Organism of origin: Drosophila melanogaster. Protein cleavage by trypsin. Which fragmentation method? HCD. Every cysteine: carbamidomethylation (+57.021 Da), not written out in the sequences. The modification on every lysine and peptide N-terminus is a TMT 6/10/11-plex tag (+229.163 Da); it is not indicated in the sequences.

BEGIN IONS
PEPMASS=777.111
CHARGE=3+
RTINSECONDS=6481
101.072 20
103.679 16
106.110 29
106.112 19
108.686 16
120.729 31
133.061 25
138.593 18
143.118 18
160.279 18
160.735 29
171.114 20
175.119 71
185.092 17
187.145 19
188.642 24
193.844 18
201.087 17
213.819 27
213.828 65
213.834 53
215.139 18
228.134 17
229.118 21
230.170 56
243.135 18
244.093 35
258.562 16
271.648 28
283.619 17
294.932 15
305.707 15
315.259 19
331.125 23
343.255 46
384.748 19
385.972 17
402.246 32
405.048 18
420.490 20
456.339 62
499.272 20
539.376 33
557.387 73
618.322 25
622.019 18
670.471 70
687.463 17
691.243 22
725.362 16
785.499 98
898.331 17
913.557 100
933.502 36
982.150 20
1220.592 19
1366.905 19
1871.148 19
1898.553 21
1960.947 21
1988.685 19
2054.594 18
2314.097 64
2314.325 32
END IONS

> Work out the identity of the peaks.
175.12 -> y1, 402.25 -> y3, 618.32 -> y5, 933.50 -> y8, 343.26 -> b1, 456.34 -> b2, 557.39 -> b3, 670.47 -> b4, 785.50 -> b5, 913.56 -> b6, 539.38 -> b3-18, 315.26 -> a1, 331.13 -> SEN internal, 101.07 -> imm Q, 230.17 -> tag ion

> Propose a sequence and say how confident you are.
1. ILTLDQIEAVATTLSENLR (99%)

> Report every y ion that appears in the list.
y1, y3, y5 and y8.

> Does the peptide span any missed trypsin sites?
Zero missed sites.